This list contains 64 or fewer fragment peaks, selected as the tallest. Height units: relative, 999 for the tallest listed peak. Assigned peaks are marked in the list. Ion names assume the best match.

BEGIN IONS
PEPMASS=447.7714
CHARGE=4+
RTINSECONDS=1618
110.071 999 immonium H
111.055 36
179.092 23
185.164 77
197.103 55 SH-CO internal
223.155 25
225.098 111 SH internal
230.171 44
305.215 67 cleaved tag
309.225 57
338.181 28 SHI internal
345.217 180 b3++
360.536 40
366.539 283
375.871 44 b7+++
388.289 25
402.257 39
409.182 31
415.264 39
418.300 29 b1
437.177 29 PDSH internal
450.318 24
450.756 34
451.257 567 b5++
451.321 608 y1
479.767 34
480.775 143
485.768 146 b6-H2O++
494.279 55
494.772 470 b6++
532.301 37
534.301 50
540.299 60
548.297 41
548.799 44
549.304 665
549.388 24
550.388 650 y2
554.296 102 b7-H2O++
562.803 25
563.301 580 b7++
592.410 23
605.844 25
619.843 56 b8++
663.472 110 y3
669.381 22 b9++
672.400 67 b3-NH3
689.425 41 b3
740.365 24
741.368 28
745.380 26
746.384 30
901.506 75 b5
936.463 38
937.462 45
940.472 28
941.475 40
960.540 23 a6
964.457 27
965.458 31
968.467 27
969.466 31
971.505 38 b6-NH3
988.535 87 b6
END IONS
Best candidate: (+304.21)-LRDPDSHIVK(+304.21)
Confidence: 99%
Matched intensity: 69% | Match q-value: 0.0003

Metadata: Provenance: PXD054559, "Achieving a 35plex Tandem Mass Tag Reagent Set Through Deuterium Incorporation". Derived from Homo sapiens. Sample details: material: cells. The peptides come from proteins digested with trypsin. Precursors were fragmented using HCD.